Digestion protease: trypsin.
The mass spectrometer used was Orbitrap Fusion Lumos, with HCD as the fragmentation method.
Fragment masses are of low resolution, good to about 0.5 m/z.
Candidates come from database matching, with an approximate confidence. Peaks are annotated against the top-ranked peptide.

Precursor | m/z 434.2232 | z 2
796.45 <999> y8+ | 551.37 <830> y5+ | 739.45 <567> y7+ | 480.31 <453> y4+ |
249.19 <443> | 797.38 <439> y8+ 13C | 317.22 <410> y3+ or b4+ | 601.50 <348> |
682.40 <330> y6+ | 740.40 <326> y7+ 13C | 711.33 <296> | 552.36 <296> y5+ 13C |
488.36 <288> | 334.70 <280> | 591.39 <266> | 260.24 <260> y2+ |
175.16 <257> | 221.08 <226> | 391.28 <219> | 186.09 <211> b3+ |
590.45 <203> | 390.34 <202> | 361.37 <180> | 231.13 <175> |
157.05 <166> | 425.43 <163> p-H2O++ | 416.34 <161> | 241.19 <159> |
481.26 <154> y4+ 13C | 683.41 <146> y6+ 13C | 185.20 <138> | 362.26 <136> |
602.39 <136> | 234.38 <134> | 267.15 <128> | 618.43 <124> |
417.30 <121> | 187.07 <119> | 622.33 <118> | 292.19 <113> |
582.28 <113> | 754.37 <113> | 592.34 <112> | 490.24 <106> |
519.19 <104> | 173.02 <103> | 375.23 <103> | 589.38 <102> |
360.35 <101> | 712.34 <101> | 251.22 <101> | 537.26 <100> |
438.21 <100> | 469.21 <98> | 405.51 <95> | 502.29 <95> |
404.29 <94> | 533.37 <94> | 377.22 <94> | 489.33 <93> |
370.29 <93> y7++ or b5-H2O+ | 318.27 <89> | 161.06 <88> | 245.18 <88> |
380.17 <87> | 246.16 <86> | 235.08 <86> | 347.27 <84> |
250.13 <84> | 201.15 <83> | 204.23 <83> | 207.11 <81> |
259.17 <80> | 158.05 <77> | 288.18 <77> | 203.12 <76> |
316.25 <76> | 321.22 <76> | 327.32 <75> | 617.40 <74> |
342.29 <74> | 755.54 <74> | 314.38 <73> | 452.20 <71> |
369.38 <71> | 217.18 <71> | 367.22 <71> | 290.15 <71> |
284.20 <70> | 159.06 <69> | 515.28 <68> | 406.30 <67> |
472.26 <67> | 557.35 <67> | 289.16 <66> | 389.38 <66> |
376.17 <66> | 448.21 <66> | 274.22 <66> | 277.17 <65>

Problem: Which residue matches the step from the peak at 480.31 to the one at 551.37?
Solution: The peaks are 71.06 apart, matching alanine (A) with residue mass 71.04.

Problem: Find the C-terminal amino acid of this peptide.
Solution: K, that is, lysine.

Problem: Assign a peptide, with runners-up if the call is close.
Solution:
#1 AGGMAYGIK [0.99]

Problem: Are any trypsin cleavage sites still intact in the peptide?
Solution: None present.